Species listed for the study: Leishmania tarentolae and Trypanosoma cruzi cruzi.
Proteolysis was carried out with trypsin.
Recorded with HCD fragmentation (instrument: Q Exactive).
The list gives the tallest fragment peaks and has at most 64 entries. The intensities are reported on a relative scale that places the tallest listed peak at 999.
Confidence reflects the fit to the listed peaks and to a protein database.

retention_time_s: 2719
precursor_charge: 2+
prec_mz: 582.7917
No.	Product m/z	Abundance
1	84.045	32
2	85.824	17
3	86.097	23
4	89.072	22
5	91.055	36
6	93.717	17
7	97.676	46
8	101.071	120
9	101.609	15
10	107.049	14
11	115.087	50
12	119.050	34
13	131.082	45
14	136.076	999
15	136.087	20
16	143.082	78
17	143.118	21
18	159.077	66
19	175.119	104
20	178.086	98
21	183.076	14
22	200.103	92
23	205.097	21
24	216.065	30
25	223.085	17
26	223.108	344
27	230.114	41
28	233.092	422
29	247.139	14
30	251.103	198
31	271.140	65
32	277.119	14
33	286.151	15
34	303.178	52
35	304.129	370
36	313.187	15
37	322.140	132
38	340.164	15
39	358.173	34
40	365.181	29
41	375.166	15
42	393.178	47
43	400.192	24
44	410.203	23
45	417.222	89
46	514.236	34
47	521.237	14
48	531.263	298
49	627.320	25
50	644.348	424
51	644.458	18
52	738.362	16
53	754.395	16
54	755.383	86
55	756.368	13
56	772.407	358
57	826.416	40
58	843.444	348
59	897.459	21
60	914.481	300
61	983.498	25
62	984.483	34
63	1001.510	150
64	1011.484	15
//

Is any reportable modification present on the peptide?
No, none.

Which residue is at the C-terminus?
R, arginine.

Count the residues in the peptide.
Residue count: 10.

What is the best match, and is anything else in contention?
YSAAQLNNQR
How sure: 99%
Not ruled out: none

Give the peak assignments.
84.05,immonium Q-NH3
86.10,immonium L/I
101.07,immonium Q
115.09,internal-AA-CO
131.08,internal-SA-CO
136.08,immonium Y
143.08,internal-AA
159.08,internal-SA
175.12,y1
200.10,internal-AQ
223.11,a2
230.11,internal-SAA
233.09,b2-H2O
251.10,b2
271.14,internal-AAQ
286.15,y2-NH3
303.18,y2
304.13,b3-H2O
313.19,internal-AQL
322.14,b3
358.17,internal-SAAQ
365.18,a4
375.17,b4-H2O
393.18,b4
400.19,y3-NH3
417.22,y3
514.24,y4-NH3
521.24,b5
531.26,y4
627.32,y5-NH3
644.35,y5
755.38,y6-NH3
772.41,y6
826.42,y7-NH3
843.44,y7
897.46,y8-NH3
914.48,y8
983.50,y9-H2O
984.48,y9-NH3
1001.51,y9